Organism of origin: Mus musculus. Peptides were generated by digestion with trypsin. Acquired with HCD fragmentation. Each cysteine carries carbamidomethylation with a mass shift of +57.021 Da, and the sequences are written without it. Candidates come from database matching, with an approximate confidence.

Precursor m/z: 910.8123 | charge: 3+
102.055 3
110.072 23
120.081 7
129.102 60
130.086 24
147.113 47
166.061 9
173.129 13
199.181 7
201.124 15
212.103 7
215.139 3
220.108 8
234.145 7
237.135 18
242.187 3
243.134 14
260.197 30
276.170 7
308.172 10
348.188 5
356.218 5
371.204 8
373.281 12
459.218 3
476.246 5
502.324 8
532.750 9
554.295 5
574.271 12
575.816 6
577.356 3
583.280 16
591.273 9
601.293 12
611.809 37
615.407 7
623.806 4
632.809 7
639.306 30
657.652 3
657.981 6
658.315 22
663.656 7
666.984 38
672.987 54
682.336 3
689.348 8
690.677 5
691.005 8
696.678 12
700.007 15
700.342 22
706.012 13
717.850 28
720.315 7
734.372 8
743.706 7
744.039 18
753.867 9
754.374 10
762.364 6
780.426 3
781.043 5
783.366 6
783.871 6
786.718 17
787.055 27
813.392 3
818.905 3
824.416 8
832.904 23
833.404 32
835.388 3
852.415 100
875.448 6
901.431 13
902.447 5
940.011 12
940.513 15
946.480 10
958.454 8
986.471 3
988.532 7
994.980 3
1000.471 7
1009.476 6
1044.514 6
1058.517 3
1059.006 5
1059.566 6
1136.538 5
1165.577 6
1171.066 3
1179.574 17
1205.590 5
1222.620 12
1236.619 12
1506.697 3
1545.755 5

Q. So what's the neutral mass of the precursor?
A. First m/z − 1.00728, then × 3: 2729.415 Da.

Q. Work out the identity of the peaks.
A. 147.113 y1, 260.197 y2, 373.281 y3, 502.324 y4, 615.407 y5, 940.011 y16++, 237.135 b2, 308.172 b3, 577.356 b5, 852.415 b7, 476.246 b8++, 554.295 b9++, 1222.620 b10, 611.809 b10++, 717.850 b12++, 783.366 b13++, 832.904 b14++, 901.431 b15++, 958.454 b16++, 1058.517 b18++, 1179.574 b20++, 129.102 y1-H2O, 130.086 y1-NH3, 242.187 y2-H2O, 835.388 b7-NH3, 1205.590 b10-NH3, 1000.471 b17-NH3++, 1171.066 b20-NH3++, 824.416 a7, 356.218 LEL internal, 371.204 DVR internal, 102.055 E immonium, 110.072 H immonium, 783.871 b13++ isotope, 940.513 y16++ isotope

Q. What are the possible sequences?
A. VHAIRCDVRDPDMVHNTVLELIK 0.99
Probable second peptide in the scan: KFEEDLLLLEDQNSK, 2+, precursor 910.97. Ions: 234.145 y2, 276.170 b2, 348.188 y3, 591.273 y5, 720.315 y6, 762.364 b6, 833.404 y7, 875.448 b7, 946.480 y8, 988.532 b8, 1059.566 y9, 1545.755 y13